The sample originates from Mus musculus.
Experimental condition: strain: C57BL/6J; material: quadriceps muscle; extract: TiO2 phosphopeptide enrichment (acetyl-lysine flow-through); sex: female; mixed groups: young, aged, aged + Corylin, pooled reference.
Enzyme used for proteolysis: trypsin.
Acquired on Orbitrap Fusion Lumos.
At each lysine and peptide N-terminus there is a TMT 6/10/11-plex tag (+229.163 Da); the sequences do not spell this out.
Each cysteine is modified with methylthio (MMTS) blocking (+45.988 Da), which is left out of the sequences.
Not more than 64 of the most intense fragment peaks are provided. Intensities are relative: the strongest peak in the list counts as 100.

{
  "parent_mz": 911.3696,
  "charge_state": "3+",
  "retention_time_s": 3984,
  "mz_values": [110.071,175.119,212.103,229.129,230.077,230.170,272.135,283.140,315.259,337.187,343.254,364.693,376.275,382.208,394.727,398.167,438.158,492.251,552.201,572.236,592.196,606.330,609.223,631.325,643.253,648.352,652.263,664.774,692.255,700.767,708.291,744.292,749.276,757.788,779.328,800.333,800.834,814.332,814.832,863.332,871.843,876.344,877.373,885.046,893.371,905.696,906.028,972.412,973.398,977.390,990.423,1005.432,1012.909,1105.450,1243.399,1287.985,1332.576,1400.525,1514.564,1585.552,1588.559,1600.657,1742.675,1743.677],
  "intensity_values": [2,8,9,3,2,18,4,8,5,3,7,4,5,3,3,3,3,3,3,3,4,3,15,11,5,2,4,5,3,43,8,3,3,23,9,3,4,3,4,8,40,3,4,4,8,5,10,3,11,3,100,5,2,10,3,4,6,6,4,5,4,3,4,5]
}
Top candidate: LCRPCQCNDNIDPNAVGNCNR, probability 99%
PTMs: only the fixed ones; Elemental formula: C101[13C]4H175N34[15N]O34S8; Protein match: Laminin subunit gamma-1 (Lamc1, P02468); Position in protein: 822-842; Organism: Mus musculus; Order not fixed by the main ion series: P4-N8, C19-N20
Peak annotations: 990.423: y(9); 700.767: b(9) 2+; 871.843: b(12) 2+; 757.788: b(10) 2+; 230.170: intact tag; 609.223: y(5); 631.325: b(3)-NH3; 973.398: y(9)-NH3; 906.028: precursor-NH3 3+ isotope; 1105.450: y(10); 779.328: y(7); 212.103: internal PN; 175.119: y(1); 283.140: internal PNA; 708.291: y(6); 893.371: y(8); 863.332: b(12)-NH3 2+; 343.254: b(1); 1400.525: b(9); 1332.576: y(12); 1743.677: b(12) isotope; 643.253: b(8) 2+; 315.259: a(1); 905.696: precursor-NH3 3+; 1005.432: b(6)-NH3; 1514.564: b(10); 592.196: y(5)-NH3; 877.373: b(5)-NH3; 1742.675: b(12); 272.135: y(2)-NH3; 814.832: b(11) 2+ isotope; 364.693: b(4)-NH3 2+; 749.276: b(10)-NH3 2+; 814.332: b(11) 2+; 382.208: internal PNAV; 876.344: y(8)-NH3; 692.255: b(9)-NH3 2+; 398.167: internal DPNA; 438.158: y(3); 977.390: b(14) 2+; 552.201: y(4); 492.251: b(2); 230.077: internal ND; 648.352: b(3); 1012.909: b(15) 2+